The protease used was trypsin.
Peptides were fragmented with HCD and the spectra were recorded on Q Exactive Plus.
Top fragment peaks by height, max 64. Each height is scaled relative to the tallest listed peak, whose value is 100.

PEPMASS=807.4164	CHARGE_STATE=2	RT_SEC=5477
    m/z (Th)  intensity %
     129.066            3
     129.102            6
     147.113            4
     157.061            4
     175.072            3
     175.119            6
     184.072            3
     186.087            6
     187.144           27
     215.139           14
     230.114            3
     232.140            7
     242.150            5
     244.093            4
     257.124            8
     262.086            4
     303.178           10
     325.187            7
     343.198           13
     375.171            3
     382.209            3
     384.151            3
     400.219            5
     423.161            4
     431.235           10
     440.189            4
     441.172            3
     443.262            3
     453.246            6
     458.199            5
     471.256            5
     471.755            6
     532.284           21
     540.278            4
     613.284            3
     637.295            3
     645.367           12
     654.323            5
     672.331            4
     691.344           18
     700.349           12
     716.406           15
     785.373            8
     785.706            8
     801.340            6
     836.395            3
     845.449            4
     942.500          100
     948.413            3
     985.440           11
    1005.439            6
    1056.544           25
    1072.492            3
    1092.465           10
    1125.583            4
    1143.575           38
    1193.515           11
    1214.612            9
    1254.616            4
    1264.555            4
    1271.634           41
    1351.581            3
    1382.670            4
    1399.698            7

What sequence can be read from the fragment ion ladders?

Precursor m/z 807.4164 at 2+ works out to 1612.818 Da neutral mass.

Reading the y ions from the C-terminus, with water plus a proton (19.018) as the start:
y1 175.119: +156.101 = R
y2 232.140: +57.021 = G
y3 303.178: +71.038 = A
y4 431.235: +128.057 = Q
y5 532.284: +101.049 = T
y6 645.367: +113.083 = L/I
y7 716.406: +71.039 = A
y8 845.449: +129.043 = E
y9 942.500: +97.051 = P
y10 1056.544: +114.044 = N
y11 1143.575: +87.031 = S
y12 1214.612: +71.037 = A
y13 1271.634: +57.022 = G
y14 1399.698: +128.064 = Q
Difference between MH+ and the last y ion: 214.13 = a gap that may be L/I + T (this step gives no order)

b series, N-terminal end first, starting from the mass of a proton (1.007):
b2 215.139: +214.132 = a gap that may be L/I + T (this step gives no order)
b3 343.198: +128.059 = Q
b4 400.219: +57.021 = G
b5 471.256: +71.037 = A
b7 672.331: +201.075 = a gap that may be N + S (this step gives no order)

Putting the steps together: <214.132>QGASNPEALTQAGR. This is not a full sequence. L = Leu or Ile.

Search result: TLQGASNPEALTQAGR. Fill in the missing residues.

TL accounts for the 214.132 gap (calc. 214.132).
The whole peptide comes to 1612.817 Da, against 1612.818 measured.

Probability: 99%
Matched peaks: int. GA (129.066); y1 (175.119); int. QG (186.087); a2 (187.144); b2 (215.139); int. TQ (230.114); y2 (232.140); int. LQ (242.150); int. QGA (257.124); y3 (303.178); b3-H2O (325.187); b3 (343.198); b4-H2O (382.209); b4 (400.219); y4 (431.235); a5 (443.262); b5-H2O (453.246); b5 (471.256); y9(2+) (471.755); y5 (532.284); b6-H2O (540.278); y6 (645.367); b7-H2O (654.323); b7 (672.331); y14-H2O(2+) (691.344); y14(2+) (700.349); y7 (716.406); y8 (845.449); y9 (942.500); y10 (1056.544); y11 (1143.575); y12 (1214.612); y13-NH3 (1254.616); y13 (1271.634); y14 (1399.698)